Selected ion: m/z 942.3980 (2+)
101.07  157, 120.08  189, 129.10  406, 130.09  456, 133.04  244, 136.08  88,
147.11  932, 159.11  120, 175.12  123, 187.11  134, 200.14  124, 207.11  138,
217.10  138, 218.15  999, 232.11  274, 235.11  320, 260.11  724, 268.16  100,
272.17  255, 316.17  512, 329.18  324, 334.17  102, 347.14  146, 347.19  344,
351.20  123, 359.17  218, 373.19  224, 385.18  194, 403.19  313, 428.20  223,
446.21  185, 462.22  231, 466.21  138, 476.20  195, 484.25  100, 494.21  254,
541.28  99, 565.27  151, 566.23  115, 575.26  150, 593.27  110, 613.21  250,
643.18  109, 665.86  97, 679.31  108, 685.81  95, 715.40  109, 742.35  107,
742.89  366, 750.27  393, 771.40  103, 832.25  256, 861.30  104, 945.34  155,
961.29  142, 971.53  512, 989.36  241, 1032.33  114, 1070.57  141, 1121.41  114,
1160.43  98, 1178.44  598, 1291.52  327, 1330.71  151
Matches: {"FSVC[+57.0215]VLGDQQHC[+47.9847]DEAK": 0.90}
Cleavages seen: 12 of 15 | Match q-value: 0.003 | Source protein: Large ribosomal subunit protein uL1 (RPL10A, P62906) | Protein's organism: Homo sapiens | Residues the ladder does not order: F1-S2, D8-Q10
Peak annotations:
ion	m/z
y1+	147.11
y2+	218.15
y3+	347.19
y4+	462.22
y5+	613.21
y6+	750.27
y9+	1121.41
y10+	1178.44
y11+	1291.52
b2+	235.11
b3+	334.17
b4+	494.21
b5+	593.27
y1-H2O+	129.10
y1-NH3+	130.09
y2-H2O+	200.14
y3-H2O+	329.18
y7-NH3+	861.30
y8-NH3+	989.36
y10-H2O+	1160.43
b2-H2O+	217.10
b3-H2O+	316.17
b4-H2O+	476.20
b5-H2O+	575.26
a2+	207.11
a4+	466.21
a5+	565.27
internal-SV-CO	159.11
internal-SV	187.11
internal-VC[+57.0215]-CO	232.11
internal-VC[+57.0215]	260.11
internal-SVC[+57.0215]	347.14
internal-VC[+57.0215]V	359.17
internal-C[+57.0215]VL	373.19
imm Q	101.07
imm F	120.08
imm C(cam)	133.04

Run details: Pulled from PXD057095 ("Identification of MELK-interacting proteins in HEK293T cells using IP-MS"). Source organism: Homo sapiens. The study looks for actin-binding proteins that interact with the kinase MELK, which supports coronavirus infection by stabilising the actin cytoskeleton. HEK293T cells were transfected with FLAG-tagged MELK or an empty vector, and anti-FLAG co-immunoprecipitates were identified by mass spectrometry. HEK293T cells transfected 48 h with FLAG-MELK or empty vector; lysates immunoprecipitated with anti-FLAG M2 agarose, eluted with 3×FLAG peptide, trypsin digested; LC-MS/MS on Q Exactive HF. Conditions of this sample: strain: HEK293T; material: cell lysate; extract: anti-FLAG immunoprecipitate, 3×FLAG peptide eluate; time: 48 h after transfection. Proteolysis was carried out with trypsin. Acquisition details: instrument Q Exactive HF, fragmentation HCD.